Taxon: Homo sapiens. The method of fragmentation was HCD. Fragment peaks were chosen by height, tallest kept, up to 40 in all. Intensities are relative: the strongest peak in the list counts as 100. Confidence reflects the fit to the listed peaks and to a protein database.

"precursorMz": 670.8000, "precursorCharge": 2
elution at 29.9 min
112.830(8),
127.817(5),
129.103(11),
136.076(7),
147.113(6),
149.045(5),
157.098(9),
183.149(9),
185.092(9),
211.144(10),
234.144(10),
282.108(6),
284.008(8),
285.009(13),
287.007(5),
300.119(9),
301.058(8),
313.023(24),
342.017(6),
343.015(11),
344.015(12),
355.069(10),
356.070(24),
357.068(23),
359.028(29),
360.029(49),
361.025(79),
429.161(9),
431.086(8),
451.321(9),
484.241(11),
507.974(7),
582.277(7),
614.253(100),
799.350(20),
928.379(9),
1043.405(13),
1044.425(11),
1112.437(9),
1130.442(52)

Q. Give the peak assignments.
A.
mz,ion
129.103,y1-H2O
136.076,imm Y
147.113,y1
183.149,a2
211.144,b2
234.144,y2
282.108,PSD-H2O internal
300.119,PSD internal
429.161,PSDE internal
484.241,y4
614.253,y11 2+
799.350,y7
928.379,y8
1043.405,y9
1112.437,y10-H2O
1130.442,y10

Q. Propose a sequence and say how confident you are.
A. LPSDEEGESYSK (90%)

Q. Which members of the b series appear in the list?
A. b2.

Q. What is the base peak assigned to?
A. At m/z 614.253: y11 2+, corresponding to the last 11 residues (PSDEEGESYSK), charge 2+.

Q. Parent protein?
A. Proenkephalin-A (PENK, P01210), residues 241 to 252.